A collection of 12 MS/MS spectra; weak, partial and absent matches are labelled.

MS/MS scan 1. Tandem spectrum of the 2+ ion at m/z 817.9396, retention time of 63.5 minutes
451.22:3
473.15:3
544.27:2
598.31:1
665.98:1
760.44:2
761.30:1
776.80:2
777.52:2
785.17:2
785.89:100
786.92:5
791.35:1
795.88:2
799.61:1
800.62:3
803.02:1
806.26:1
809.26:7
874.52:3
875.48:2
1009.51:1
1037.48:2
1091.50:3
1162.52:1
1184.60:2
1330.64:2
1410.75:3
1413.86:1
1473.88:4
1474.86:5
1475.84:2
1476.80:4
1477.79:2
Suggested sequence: (tmtpro)-PAASENYM(ox)K(tmtpro)
Match confidence: 90%
Modifications: a TMTpro tag on the N-terminus, oxidation on M8 and a TMTpro tag on K9 | Explained intensity: 12% | Protein match: General transcription factor IIF subunit 2 (Gtf2f2, Q8R0A0) | Order taken from the database: P1-A2, S4-E5
Fragment matches:
ion	m/z
b6	874.52
y6	1091.50
y1	451.22
b2	473.15
b3	544.27
b8	1184.60
b7	1037.48
b5	760.44
y2	598.31

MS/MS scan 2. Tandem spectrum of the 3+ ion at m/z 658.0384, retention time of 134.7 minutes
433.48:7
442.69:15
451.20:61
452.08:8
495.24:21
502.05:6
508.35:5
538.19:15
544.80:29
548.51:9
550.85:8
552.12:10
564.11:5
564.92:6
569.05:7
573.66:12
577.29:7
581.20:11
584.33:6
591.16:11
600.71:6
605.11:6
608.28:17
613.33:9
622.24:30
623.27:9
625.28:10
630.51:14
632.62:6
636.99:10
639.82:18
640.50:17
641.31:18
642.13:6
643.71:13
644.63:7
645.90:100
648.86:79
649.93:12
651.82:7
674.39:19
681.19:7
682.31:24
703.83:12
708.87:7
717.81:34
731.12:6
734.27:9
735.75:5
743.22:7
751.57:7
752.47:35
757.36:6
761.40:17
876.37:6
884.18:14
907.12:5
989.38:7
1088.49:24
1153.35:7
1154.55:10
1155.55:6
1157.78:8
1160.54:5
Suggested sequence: (tmtpro)-SIQADGLVW(ox)GSSK(tmtpro)
Match confidence: 90%
Modifications: a TMTpro tag on the N-terminus, oxidation on W9 and a TMTpro tag on K13 | Explained intensity: 49% | Order taken from the database: S1-I2, Q3-D5
Fragment matches:
ion	m/z
b9++	645.90
y1	451.20
b12-H2O++	752.47
b11++	717.81
b8++	544.80
y4	682.31
b8	1088.49
b7++	495.24
b10++	674.39
y3-NH3	608.28
b12++	761.40
y2	538.19
y5++	442.69
y3	625.28
y11++	734.27
y1 isotope	452.08
b11-H2O++	708.87
y8++	577.29
b7	989.38
b6	876.37

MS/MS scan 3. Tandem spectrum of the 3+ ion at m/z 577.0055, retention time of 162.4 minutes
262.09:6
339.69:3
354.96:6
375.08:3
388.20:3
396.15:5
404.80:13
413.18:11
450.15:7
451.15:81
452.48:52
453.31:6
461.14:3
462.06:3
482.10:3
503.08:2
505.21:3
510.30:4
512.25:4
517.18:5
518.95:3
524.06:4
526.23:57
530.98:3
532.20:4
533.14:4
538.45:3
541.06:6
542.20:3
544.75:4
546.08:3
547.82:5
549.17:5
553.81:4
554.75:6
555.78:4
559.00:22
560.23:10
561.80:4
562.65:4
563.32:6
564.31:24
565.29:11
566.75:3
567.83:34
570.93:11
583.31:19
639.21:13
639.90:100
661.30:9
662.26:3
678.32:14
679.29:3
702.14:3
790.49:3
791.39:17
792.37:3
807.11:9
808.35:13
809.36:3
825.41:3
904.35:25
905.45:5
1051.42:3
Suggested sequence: (tmtpro)-Q(deam)VEEIFNLK(tmtpro)
Match confidence: 95%
Modifications: a TMTpro tag on the N-terminus, deamidation on Q1 and a TMTpro tag on K9 | Explained intensity: 67% | Protein match: General transcription factor II-I (Gtf2i, Q9ESZ8) | Order taken from the database: Q1-E4
Fragment matches:
ion	m/z
b8++	639.90
y1	451.15
b6++	526.23
b5++	452.48
b5	904.35
y2	564.31
b7++	583.31
b4	791.39
y3	678.32
y4-NH3++	404.80
y4-NH3	808.35
precursor-H2O+++	570.93
y2 isotope	565.29
y4++	413.18
y3-NH3	661.30
b4++	396.15
b5 isotope	905.45
y3 isotope	679.29
y4	825.41
b6	1051.42
b4 isotope	792.37
a2	505.21
y4-NH3 isotope	809.36

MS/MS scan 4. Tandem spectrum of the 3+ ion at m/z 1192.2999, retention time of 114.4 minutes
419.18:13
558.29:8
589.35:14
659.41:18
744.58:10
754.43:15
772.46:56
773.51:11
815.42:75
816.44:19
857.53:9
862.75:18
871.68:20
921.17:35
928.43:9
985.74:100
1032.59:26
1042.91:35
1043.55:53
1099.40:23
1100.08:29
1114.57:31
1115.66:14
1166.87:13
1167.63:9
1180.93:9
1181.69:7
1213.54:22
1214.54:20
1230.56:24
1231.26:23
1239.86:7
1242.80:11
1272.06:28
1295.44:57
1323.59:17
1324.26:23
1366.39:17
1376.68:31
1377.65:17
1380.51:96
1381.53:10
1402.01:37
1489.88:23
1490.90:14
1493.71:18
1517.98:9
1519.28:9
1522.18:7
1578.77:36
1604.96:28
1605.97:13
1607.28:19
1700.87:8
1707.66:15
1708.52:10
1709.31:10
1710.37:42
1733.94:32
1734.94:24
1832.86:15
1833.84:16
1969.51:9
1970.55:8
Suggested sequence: (tmtpro)-GPVTIPYPLFQ(deam)SHVEDLYVEGLPEGIPFR
Match confidence: 80%
Fragment matches:
ion	m/z
y17++ or y9	985.74
b22++	1380.51
y7	815.42
b20++	1295.44
b5	772.46
b16++	1043.55
y24++	1402.01
b26++	1578.77
y15	1733.94
y12	1376.68
y10	1114.57
b17++	1100.08
y14	1604.96
y22++	1272.06
b7	1032.59
y15 isotope	1734.94
b21++	1324.26
y13	1489.88
b19++	1231.26
y11	1213.54
y11 isotope	1214.54
y7 isotope	816.44
y28++	1607.28
b24++	1493.71
b4	659.41
y12 isotope	1377.65
y16 isotope	1833.84
y16	1832.86
b5-H2O	754.43
y10 isotope	1115.66
y13 isotope	1490.90
y5	589.35
y3	419.18
y20++	1166.87
b9	1242.80
b5 isotope	773.51
y8	928.43
b3	558.29
b28++	1700.87
b25++	1522.18

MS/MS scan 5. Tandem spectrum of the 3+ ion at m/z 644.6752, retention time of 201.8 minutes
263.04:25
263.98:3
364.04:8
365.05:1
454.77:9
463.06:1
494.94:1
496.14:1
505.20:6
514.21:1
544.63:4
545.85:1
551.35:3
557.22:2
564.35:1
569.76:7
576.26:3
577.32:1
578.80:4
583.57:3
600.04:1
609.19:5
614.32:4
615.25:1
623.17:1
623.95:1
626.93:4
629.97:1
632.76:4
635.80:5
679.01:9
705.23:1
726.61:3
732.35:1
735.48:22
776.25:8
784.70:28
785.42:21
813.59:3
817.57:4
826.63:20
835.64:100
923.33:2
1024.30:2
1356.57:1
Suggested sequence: (tmtpro)-SIAANM(ox)TFAEIVTPF
Match confidence: 90%
Modifications: a TMTpro tag on the N-terminus and oxidation on M6 | Explained intensity: 74% | Protein match: DNA-directed RNA polymerase II subunit RPB1 (Polr2a, P08775) | Cleavage: one end was not made by the enzyme | Order taken from the database: S1-I2, A3-M6, T7-F8, P14-F15
Fragment matches:
ion	m/z
b13++	835.64
b12++	784.70
y2	263.04
b11++	735.48
b13-H2O++	826.63
b10++	679.01
b6++	454.77
y3	364.04
y7	776.25
b8-H2O++	569.76
b2	505.20
b9++	614.32
b8++	578.80
y9	1024.30
y3 isotope	365.05

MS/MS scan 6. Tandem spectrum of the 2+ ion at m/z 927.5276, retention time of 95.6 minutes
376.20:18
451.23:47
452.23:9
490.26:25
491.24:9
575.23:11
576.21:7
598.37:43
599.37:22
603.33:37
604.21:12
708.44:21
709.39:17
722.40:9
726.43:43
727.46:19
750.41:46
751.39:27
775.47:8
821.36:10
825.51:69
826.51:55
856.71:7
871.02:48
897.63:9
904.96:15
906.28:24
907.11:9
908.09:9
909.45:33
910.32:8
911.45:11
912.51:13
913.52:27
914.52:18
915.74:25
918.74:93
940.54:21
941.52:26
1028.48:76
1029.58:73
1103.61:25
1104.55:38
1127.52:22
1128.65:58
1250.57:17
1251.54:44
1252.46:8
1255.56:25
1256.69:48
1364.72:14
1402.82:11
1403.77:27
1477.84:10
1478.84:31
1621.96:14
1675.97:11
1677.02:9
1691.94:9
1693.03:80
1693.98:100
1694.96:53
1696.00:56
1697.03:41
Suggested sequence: (tmtpro)-ANLFYDVQFK(tmtpro) at M+1
Match confidence: 99%
Modifications: a TMTpro tag on the N-terminus and a TMTpro tag on K10 | Explained intensity: 39% | Protein match: ATP-dependent DNA helicase Q5 (Recql5, Q8VID5) | Order taken from the database: none
Fragment matches:
ion	m/z
b6	1028.48
y4	825.51
y1	451.23
b4	750.41
y3	726.43
y2	598.37
b3	603.33
b4 isotope	751.39
b5	913.52
b8	1255.56
y6	1103.61
b2	490.26
b7	1127.52
y2 isotope	599.37
y5	940.54
y3-H2O	708.44
y3 isotope	727.46
b5 isotope	914.52
b1	376.20
y7	1250.57
b3 isotope	604.21
a3	575.23
b9	1402.82
y9	1477.84
b2 isotope	491.24
a4	722.40
y1 isotope	452.23

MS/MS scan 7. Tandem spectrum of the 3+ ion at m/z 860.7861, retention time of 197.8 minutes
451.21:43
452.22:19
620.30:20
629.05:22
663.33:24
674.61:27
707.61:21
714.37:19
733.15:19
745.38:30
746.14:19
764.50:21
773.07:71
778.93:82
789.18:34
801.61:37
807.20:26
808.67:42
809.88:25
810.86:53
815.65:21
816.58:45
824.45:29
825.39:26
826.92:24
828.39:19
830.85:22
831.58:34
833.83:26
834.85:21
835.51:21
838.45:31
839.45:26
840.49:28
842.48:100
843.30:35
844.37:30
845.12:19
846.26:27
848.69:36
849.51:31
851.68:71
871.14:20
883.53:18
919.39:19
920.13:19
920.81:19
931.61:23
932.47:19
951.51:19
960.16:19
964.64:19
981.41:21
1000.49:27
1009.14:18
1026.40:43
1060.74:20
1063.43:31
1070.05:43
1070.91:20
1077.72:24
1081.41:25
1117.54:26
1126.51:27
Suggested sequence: (tmtpro)-LSDLQTQLSHEIQSDVLTIN and a sodium ion in place of a proton (+21.982 Da), position not fixed by the fragments
Match confidence: 40%
Fragment matches:
ion	m/z
b11++	778.93
b17++	1117.54
b12++	835.51
b3	620.30
b10++	714.37

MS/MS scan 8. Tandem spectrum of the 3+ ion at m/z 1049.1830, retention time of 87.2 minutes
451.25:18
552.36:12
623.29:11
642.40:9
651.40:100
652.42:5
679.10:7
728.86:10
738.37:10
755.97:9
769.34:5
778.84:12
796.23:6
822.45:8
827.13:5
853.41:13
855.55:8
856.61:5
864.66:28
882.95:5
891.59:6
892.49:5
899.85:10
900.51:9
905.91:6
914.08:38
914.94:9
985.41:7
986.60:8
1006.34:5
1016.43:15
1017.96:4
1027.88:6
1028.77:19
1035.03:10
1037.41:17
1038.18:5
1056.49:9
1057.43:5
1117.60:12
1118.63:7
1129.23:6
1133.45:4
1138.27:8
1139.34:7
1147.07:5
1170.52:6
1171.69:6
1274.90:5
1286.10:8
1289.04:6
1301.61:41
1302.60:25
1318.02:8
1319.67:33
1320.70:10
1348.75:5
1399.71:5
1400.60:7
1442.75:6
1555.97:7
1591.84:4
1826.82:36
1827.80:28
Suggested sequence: no peptide assigned

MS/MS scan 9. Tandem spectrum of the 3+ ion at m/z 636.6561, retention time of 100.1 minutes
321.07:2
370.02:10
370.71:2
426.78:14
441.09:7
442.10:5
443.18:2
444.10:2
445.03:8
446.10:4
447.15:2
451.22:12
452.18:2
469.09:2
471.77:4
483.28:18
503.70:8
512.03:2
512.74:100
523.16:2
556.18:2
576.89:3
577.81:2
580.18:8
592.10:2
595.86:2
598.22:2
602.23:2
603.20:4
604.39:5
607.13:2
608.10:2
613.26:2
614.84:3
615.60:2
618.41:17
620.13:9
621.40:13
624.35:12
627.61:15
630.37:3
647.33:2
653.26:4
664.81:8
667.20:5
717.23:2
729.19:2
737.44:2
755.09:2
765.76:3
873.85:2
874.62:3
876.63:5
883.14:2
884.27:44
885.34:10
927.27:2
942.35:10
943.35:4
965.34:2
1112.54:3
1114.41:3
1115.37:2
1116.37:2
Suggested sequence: (tmtpro)-M(ox)DSTEPPYSQ(deam)K(tmtpro)
Match confidence: 99%
Modifications: a TMTpro tag on the N-terminus, oxidation on M1, deamidation on Q10 and a TMTpro tag on K11 | Explained intensity: 49% | Protein match: Elongation factor 1-alpha 1 (Eef1a1, P10126) | Order taken from the database: M1-S3, T4-E5, P7-Y8
Fragment matches:
ion	m/z
y6++	512.74
b5	884.27
y8++	627.61
b8++	621.40
y1	451.22
b5 isotope	885.34
b9++	664.81
y2	580.18
y3	667.20
y5	927.27

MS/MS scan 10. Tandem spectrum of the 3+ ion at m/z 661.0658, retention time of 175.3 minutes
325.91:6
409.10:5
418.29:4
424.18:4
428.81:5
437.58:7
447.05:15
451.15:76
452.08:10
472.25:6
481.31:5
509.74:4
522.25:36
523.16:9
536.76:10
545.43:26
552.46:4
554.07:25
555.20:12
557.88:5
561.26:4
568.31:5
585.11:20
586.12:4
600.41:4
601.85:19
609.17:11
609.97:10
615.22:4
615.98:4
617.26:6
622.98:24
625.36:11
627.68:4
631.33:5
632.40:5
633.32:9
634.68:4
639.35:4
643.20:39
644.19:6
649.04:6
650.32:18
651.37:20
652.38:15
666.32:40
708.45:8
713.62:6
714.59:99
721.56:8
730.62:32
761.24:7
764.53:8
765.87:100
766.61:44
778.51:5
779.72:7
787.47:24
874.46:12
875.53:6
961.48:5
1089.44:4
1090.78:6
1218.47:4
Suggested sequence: (tmtpro)-IIETLSQQ(deam)LQAK(tmtpro)
Match confidence: 40%
Close rivals: (tmtpro)-IIETLSQQLQ(deam)AK(tmtpro) 40%; (tmtpro)-IIETLSQ(deam)QLQAK(tmtpro) 10%
Protein match: Prefoldin subunit 2 (Pfdn2, O70591)
Fragment matches for the first candidate:
ion	m/z
b11++	765.87
y1	451.15
b9++	666.32
y2	522.25
b10++	730.62
b7++ or y7-H2O++	545.43
y7++	554.07
y8-H2O++	601.85
y3	650.32
y5++	447.05
b5	874.46
y1 isotope	452.08
y3-NH3	633.32
y2 isotope	523.16
b10-H2O++	721.56
b6-H2O++	472.25
b6	961.48
b6++	481.31
b8	1218.47
b1	418.29

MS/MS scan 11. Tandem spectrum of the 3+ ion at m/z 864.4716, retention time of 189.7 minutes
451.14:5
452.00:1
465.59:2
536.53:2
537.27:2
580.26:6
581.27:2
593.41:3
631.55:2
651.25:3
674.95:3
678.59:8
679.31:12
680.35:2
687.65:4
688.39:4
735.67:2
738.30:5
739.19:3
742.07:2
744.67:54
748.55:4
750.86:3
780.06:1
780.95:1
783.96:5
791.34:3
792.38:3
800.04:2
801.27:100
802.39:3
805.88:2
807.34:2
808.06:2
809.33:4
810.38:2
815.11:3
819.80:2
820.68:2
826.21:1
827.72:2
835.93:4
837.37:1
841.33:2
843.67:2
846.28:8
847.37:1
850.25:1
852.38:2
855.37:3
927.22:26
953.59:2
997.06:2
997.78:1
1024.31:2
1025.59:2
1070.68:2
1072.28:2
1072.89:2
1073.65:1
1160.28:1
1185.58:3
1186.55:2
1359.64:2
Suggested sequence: (tmtpro)-SPISVAAAAIYM(ox)ASQASAEK(tmtpro) at M+1
Match confidence: 90%
Modifications: a TMTpro tag on the N-terminus, oxidation on M12 and a TMTpro tag on K20 | Explained intensity: 23% | Protein match: Transcription initiation factor IIB (Gtf2b, P62915) | Order taken from the database: S1-I10, M12-A13, S14-Q15
Fragment matches:
ion	m/z
b16++	927.22
y2	580.26
y4	738.30
y1	451.14
b13++	783.96
y5	809.33
b10++	593.41
b10	1185.58
y11-H2O++	750.86
y5-H2O	791.34
b11++	674.95
y4 isotope	739.19
y3	651.25
b19++	1070.68
b10 isotope	1186.55
y2 isotope	581.27
y5 isotope	810.38
y1 isotope	452.00

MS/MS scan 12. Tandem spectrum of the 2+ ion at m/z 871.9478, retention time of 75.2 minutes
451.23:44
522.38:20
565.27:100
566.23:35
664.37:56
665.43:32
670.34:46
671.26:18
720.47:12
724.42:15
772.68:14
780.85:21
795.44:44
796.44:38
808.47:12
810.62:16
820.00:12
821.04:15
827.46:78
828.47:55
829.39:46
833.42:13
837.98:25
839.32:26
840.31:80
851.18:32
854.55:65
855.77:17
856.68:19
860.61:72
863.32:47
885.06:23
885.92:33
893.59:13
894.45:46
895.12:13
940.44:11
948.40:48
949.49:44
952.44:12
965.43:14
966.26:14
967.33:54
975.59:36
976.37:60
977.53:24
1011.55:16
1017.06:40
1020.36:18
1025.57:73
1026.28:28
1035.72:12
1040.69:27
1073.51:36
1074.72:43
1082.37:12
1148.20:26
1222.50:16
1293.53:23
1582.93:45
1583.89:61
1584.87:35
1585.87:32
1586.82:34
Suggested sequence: (tmtpro)-SYDYDAW(ox)AK(tmtpro)
Match confidence: 40%
Fragment matches:
ion	m/z
b5	948.40
b3	670.34
y4	795.44
y1	451.23
y6	1073.51
y2	522.38
b3 isotope	671.26
y3	724.42
b4	833.42

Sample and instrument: Taxon: Mus musculus. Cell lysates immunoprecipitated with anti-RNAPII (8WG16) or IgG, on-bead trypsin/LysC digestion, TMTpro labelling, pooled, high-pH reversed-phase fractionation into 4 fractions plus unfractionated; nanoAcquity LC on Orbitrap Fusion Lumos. Conditions of this sample: strain: E14 embryonic stem cells, DPY30-mAID; material: cells; extract: immunoprecipitate; mixed conditions: vehicle (DMSO) 0 h and auxin 8 h; anti-RNA polymerase II and IgG control pull-downs. Digestion of the proteins employed trypsin. Precursors were fragmented using CID; instrument: Orbitrap Fusion Lumos. Fragment masses are of low resolution, good to about 0.5 m/z.